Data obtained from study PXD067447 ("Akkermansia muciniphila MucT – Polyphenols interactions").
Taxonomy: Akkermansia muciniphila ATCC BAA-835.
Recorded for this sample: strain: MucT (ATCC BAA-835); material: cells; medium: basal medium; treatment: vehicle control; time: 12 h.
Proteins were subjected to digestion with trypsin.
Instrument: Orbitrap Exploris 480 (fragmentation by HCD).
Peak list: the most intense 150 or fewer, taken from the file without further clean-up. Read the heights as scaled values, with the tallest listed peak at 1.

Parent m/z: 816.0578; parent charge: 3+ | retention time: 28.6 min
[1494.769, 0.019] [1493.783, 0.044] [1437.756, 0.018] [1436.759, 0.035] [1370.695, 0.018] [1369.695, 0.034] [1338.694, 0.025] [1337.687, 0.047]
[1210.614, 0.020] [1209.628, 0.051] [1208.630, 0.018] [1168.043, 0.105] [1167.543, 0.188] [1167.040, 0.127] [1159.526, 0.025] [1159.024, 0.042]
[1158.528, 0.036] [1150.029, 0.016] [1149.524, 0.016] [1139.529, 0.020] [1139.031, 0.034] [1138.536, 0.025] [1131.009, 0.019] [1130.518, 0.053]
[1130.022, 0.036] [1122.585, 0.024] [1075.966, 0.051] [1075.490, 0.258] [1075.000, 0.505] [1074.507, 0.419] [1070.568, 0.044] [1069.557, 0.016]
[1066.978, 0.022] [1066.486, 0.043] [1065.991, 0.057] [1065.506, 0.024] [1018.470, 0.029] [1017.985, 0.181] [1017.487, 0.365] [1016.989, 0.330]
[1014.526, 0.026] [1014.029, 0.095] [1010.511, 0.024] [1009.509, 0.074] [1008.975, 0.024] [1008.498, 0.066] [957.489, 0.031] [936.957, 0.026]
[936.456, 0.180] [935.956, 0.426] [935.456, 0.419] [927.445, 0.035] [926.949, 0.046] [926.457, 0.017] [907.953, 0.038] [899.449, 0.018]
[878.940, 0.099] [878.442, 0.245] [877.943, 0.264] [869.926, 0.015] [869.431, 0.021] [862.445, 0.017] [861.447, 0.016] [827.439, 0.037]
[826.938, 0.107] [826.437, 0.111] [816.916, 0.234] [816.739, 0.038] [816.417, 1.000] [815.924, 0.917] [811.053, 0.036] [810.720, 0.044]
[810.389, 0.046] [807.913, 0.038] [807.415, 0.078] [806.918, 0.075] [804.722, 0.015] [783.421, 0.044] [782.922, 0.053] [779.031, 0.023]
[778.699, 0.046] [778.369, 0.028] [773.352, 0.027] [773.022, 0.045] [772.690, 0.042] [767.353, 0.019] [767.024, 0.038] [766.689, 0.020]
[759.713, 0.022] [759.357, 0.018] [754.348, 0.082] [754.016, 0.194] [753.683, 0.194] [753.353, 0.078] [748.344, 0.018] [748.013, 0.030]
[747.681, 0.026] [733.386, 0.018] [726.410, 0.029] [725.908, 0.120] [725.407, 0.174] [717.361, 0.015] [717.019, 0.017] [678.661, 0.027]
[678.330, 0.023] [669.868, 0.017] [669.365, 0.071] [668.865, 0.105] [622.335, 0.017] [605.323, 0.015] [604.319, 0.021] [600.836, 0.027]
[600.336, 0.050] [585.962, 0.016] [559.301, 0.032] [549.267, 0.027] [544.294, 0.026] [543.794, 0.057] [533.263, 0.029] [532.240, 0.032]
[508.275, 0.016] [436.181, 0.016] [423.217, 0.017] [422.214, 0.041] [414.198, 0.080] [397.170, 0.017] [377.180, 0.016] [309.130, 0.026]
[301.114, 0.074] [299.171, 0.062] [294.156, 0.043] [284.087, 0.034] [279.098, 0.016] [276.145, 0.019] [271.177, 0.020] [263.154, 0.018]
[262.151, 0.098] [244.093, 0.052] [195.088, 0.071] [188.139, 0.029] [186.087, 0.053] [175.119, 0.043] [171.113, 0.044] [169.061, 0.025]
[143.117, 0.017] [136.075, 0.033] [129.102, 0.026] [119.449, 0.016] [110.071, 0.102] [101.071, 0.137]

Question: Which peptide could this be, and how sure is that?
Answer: LGQDYDCSDIHLAVNSRPTWR
Match probability: 99%

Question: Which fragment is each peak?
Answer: 101.07 -> Q immonium, 110.07 -> H immonium, 136.08 -> Y immonium, 143.12 -> a(2), 171.11 -> b(2), 175.12 -> y(1), 186.09 -> internal GQ, 244.09 -> internal QD, 271.18 -> a(3), 279.10 -> internal DY, 299.17 -> b(3), 301.11 -> internal GQD, 397.17 -> b(4)-NH3, 414.20 -> b(4), 508.28 -> y(8)^2, 543.79 -> y(9)^2, 544.29 -> y(9)^2+i, 559.30 -> y(4), 600.34 -> y(10)^2, 600.84 -> y(10)^2+i, 668.87 -> y(11)^2, 669.37 -> y(11)^2+i, 669.87 -> y(11)^2+2i, 725.41 -> y(12)^2, 725.91 -> y(12)^2+i, 726.41 -> y(12)^2+2i, 759.36 -> y(19)^3, 782.92 -> y(13)^2, 783.42 -> y(13)^2+i, 810.39 -> precursor-NH3^3, 810.72 -> precursor-NH3^3+i, 811.05 -> precursor-NH3^3+2i, 826.44 -> y(14)^2, 826.94 -> y(14)^2+i, 827.44 -> y(14)^2+2i, 869.43 -> y(15)-NH3^2, 869.93 -> y(15)-NH3^2+i, 877.94 -> y(15)^2, 878.44 -> y(15)^2+i, 878.94 -> y(15)^2+2i, 899.45 -> y(7)-NH3, 926.46 -> y(16)-H2O^2, 926.95 -> y(16)-NH3^2, 927.45 -> y(16)-NH3^2+i, 935.46 -> y(16)^2, 935.96 -> y(16)^2+i, 936.46 -> y(16)^2+2i, 936.96 -> y(16)^2+3i, 1016.99 -> y(17)^2, 1017.49 -> y(17)^2+i, 1017.99 -> y(17)^2+2i, 1065.99 -> y(18)-NH3^2, 1066.49 -> y(18)-NH3^2+i, 1069.56 -> y(9)-NH3, 1074.51 -> y(18)^2, 1075.00 -> y(18)^2+i, 1130.02 -> y(19)-NH3^2, 1130.52 -> y(19)-NH3^2+i, 1131.01 -> y(19)-NH3^2+2i, 1138.54 -> y(19)^2, 1139.03 -> y(19)^2+i, 1139.53 -> y(19)^2+2i, 1158.53 -> y(20)-NH3^2, 1159.02 -> y(20)-NH3^2+i, 1159.53 -> y(20)-NH3^2+2i, 1167.04 -> y(20)^2, 1167.54 -> y(20)^2+i, 1168.04 -> y(20)^2+2i
Likely also present: HGVQSIFQTVGVDSR, charge 2, m/z 815.42; its peaks: 195.09 -> b(2), 262.15 -> y(2), 294.16 -> b(3), 377.18 -> y(3), 422.21 -> b(4), 622.34 -> b(6), 733.39 -> y(7), 861.45 -> y(8), 1208.63 -> y(11)